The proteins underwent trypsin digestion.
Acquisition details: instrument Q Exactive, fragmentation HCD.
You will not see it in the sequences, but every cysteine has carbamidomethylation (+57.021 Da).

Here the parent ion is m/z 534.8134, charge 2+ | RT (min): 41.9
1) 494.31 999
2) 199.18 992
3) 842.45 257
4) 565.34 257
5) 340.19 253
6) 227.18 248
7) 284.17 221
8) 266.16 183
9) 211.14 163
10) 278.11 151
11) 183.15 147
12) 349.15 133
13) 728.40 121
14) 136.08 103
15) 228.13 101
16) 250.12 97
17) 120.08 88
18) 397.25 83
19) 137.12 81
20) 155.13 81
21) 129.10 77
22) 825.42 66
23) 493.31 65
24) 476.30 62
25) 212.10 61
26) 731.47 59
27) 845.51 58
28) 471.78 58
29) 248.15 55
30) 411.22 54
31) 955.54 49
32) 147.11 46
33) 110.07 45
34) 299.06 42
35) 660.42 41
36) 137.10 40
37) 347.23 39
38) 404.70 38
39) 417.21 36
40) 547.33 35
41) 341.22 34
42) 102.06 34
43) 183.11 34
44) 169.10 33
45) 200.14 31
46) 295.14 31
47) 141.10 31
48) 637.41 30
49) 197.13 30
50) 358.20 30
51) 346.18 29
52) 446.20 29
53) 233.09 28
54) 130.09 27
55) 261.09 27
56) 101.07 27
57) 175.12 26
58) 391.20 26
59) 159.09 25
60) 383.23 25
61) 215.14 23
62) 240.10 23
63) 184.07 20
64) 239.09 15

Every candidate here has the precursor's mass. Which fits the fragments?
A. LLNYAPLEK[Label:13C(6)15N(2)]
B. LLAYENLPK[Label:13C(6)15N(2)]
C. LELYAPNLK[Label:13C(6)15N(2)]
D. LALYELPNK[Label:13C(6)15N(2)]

Best fit: A
Looking at matched b and y ions, we get 10 for A, 4 for B, 2 for C and 2 for D.

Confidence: secure, 99%
Labelled peaks:
102.06,immonium E
136.08,immonium Y
137.12,y1-H2O+
141.10,internal-AP-CO
155.13,y1+
169.10,internal-AP
183.15,internal-PL-CO
199.18,a2+
200.14,internal-LN-CO
211.14,internal-PL
227.18,b2+
228.13,internal-LN
250.12,internal-NY-CO
266.16,y2-H2O+
278.11,internal-NY
284.17,y2+
340.19,internal-PLE
341.22,b3+
349.15,internal-NYA
391.20,internal-LNY
397.25,y3+
411.22,internal-APLE
446.20,internal-NYAP
476.30,y4-H2O+
494.31,y4+
547.33,y5-H2O+
565.34,y5+
728.40,y6+
825.42,y7-NH3+
842.45,y7+
955.54,y8+